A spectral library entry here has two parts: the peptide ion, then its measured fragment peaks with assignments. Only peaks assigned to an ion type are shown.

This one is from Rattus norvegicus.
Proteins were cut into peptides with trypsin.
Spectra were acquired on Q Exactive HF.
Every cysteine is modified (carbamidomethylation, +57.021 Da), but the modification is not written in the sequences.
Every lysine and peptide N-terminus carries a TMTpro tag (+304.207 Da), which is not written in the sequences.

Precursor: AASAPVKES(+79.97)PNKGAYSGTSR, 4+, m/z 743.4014
175.119 12 y1
305.214 11 cleaved tag
348.256 17 a1
376.251 8 b1
447.288 6 b2
605.357 20 b4
670.315 5 y6
798.373 16 y8
801.479 5 b6
1066.630 9 b13-H3PO4 2+
1230.671 6 y9
1233.780 9 b7
1362.821 10 b8
1431.844 55 b9-H3PO4
1441.770 100 y11
1510.789 7 y12-H3PO4
2268.254 20 y16-H3PO4
2497.363 6 y19-H3PO4
2970.586 91 parent
Probability: 0.99

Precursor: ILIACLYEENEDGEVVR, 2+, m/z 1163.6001
136.076 22 Imm-Y
175.119 25 y1
305.214 32 cleaved tag
373.256 10 y3
390.304 32 a1
418.298 79 b1
531.383 62 b2
559.320 100 y5
644.467 48 b3
674.347 14 y6
715.504 20 b4
875.535 17 b5
917.432 18 y8
988.619 16 b6
1046.475 19 y9
1151.682 11 b7
1175.517 16 y10
1338.582 24 y11
1451.665 15 y12
1611.698 31 y13
1682.733 64 y14
1767.876 9 b12
1795.817 31 y15
1908.901 50 y16
Probability: 0.99

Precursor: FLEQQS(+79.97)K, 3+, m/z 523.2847
120.081 8 Imm-F
305.214 52 cleaved tag
451.319 100 y1
565.362 67 b2
676.394 28 b3-H2O
746.381 61 y3
804.454 9 b4-H2O
805.438 10 b4-NH3
822.463 10 b4
Probability: 0.85

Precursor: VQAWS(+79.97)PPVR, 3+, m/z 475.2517
158.092 9 y1-NH3
159.092 82 Imm-W
175.119 13 y1
200.103 21 QA internal
234.650 10 y4 2+
274.188 8 y2
305.214 22 cleaved tag
371.240 34 y3
376.287 25 a1
404.282 100 b1
468.292 68 y4
532.341 62 b2
537.314 26 y5-H3PO4
575.381 10 a3
603.376 24 b3
723.391 24 y6-H3PO4
794.428 20 y7-H3PO4
Probability: 0.99